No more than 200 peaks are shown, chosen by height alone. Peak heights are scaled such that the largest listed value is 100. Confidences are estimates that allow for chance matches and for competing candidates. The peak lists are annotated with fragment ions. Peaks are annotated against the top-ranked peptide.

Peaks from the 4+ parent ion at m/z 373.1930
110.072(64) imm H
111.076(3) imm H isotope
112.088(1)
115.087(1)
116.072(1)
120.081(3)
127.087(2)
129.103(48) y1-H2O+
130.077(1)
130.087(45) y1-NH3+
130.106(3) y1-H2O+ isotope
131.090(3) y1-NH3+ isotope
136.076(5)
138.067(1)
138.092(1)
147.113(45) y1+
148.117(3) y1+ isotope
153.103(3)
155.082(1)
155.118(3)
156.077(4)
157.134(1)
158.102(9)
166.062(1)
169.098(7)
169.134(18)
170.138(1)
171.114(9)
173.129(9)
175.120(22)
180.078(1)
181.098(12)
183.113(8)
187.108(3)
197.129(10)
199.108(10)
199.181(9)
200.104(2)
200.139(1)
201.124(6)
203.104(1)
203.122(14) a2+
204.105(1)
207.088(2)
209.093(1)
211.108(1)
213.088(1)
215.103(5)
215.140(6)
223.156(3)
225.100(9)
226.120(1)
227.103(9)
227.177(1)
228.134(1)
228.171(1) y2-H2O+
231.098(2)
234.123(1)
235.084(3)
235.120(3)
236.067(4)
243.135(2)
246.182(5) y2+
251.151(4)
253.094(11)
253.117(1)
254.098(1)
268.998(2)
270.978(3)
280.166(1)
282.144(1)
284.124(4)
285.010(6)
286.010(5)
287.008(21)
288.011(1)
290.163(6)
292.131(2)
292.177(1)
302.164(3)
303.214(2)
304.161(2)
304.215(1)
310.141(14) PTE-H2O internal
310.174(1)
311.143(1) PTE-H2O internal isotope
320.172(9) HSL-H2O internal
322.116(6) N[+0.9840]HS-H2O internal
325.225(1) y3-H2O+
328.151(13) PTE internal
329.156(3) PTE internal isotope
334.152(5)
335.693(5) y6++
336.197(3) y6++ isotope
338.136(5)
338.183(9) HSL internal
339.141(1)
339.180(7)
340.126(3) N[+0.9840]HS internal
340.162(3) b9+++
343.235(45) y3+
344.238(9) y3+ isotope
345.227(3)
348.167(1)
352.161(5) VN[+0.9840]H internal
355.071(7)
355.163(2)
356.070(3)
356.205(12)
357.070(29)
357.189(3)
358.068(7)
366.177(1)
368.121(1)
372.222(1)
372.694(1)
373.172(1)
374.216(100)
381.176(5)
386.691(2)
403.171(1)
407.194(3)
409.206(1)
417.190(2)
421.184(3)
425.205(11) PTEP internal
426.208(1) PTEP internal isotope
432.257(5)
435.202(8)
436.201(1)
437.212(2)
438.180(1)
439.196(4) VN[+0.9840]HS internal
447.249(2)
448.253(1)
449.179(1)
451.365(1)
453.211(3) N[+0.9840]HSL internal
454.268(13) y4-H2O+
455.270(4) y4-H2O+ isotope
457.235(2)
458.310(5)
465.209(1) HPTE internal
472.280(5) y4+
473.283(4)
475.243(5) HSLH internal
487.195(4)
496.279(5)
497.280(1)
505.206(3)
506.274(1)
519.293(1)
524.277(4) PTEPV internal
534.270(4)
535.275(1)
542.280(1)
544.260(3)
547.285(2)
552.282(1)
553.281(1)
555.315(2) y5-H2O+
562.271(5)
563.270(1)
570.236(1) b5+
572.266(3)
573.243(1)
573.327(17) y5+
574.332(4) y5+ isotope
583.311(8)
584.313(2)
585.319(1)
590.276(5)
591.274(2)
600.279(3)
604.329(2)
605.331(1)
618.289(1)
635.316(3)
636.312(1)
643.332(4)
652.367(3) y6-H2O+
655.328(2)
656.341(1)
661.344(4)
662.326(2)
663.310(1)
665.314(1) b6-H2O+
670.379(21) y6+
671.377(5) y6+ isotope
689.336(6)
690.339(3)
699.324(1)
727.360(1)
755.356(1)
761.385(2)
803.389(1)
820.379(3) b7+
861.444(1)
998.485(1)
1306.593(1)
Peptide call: MVN[+0.9840]HSLHPTEPVK (prob. 0.99)
Chemical formula: C65H104N18O20S | Theoretical neutral mass: 1488.7395 Da | Precursor error: +2.3 ppm | Explained intensity: 43% | Bonds covered: 7 of 12 | Source protein: Autophagy-related protein 9A (ATG9A, Q7Z3C6) | Species: Homo sapiens | Neutral mass: 1488.743 Da | Stretches of unproven order: M1-S5, L6-H7

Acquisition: Sample source (organism): Homo sapiens. Protease for the digest: trypsin. The experiment used HCD for fragmentation.